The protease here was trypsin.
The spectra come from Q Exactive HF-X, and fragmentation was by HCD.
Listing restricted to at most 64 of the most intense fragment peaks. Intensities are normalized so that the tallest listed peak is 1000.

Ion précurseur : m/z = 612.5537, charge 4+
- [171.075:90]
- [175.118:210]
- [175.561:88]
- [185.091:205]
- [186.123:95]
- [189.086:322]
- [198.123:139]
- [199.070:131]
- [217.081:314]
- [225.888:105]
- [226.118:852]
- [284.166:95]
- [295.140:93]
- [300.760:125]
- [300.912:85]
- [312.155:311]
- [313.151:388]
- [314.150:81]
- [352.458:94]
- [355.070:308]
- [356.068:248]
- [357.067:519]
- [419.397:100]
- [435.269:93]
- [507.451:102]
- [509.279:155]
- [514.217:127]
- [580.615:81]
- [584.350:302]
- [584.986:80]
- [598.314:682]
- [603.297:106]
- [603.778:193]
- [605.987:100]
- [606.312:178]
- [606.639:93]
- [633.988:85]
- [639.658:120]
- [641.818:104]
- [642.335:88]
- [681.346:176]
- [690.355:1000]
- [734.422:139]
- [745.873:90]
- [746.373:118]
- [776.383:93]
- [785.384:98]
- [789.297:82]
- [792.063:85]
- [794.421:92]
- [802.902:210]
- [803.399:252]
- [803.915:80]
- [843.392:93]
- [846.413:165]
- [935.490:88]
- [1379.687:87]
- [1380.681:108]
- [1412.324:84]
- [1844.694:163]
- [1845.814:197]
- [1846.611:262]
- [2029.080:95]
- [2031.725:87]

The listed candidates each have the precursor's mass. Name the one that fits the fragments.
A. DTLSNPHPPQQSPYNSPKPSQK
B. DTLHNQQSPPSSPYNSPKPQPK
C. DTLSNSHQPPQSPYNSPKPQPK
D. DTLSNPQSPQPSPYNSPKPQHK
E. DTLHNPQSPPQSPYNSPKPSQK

Answer: D (DTLSNPQSPQPSPYNSPKPQHK). Matched b and y ion counts: 2 for A, 1 for B, 2 for C, 13 for D and 1 for E.

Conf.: 99%
Ions assigned: {"a(2)": 189.09, "b(2)-H2O": 199.07, "b(2)": 217.08, "y(2)": 284.17, "b(3)-H2O": 312.16, "y(4)": 509.28, "b(5)-NH3": 514.22, "y(10) 2+": 598.31, "y(17) 3+": 639.66, "y(11) 2+": 641.82, "y(12)-H2O 2+": 681.35, "y(12) 2+": 690.36, "y(6)": 734.42, "y(13)-NH3 2+": 745.87, "y(13)-NH3 2+ M+1": 746.37, "y(14) 2+": 802.90, "y(14) 2+ M+1": 803.40, "b(8)": 843.39, "y(15) 2+": 846.41, "y(8)": 935.49, "y(12)": 1379.69, "y(12) M+1": 1380.68}